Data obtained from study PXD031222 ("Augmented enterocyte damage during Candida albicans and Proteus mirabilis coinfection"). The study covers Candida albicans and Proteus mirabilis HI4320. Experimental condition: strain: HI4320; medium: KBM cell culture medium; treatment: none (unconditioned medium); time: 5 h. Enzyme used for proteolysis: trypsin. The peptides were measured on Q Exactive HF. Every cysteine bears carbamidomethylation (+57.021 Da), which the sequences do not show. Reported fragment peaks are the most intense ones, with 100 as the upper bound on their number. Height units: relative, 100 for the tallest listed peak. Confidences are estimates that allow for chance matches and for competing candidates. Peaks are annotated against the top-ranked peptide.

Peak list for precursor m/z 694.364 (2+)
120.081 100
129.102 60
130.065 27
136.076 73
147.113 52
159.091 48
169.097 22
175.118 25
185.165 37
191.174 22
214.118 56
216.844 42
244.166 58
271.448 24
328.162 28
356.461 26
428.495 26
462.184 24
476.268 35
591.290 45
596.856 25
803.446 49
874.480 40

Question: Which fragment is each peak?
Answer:
147.113 y1 +K
476.268 y4 +SLE
591.290 y5 +D
803.446 y7 +LV
874.480 y8 +A
214.118 b2 +VN
328.162 b3 +N
129.102 y1-18
159.091 W immonium

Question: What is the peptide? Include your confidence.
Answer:
  VNNWALVDSLEK (confidence 99%)

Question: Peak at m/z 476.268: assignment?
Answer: The signal at m/z 476.268 is annotated y4: the last 4 residues (SLEK), charge 1+.

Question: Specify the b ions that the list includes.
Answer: b2 and b3.

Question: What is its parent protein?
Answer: N-acetylglucosamine regulatory protein (nagC, B4ESI8, Proteus mirabilis), residues 176 to 187.